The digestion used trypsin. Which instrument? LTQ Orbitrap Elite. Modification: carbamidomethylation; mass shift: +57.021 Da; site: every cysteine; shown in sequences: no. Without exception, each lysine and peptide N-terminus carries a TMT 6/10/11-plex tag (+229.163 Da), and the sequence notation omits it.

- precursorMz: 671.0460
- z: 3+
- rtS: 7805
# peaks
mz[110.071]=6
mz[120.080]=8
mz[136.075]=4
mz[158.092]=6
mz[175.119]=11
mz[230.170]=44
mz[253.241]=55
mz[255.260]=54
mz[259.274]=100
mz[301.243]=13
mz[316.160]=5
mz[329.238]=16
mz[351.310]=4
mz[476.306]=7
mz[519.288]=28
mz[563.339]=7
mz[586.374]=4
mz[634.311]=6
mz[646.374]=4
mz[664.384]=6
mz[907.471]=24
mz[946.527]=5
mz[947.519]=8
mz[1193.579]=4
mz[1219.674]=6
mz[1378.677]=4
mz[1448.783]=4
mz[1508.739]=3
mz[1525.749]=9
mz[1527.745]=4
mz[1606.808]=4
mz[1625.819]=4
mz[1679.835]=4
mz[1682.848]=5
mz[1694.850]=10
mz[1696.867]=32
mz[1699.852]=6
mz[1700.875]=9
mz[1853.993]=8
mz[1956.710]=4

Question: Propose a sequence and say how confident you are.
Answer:
1. VFSTQDLKDSVTGR: 0.99

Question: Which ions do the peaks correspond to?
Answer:
mz,ion
120.080,imm F
158.092,y1-NH3
175.119,y1
230.170,tag ion
301.243,a1
316.160,y3-NH3
329.238,b1
476.306,b2
519.288,y5
563.339,b3
586.374,int DLK
634.311,y6
646.374,b4-H2O
664.384,b4
907.471,b6
1219.674,y9
1448.783,y11

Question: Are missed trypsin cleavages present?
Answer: 1 altogether: after K8.

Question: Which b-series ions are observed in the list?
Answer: b1, b2, b3, b4 and b6.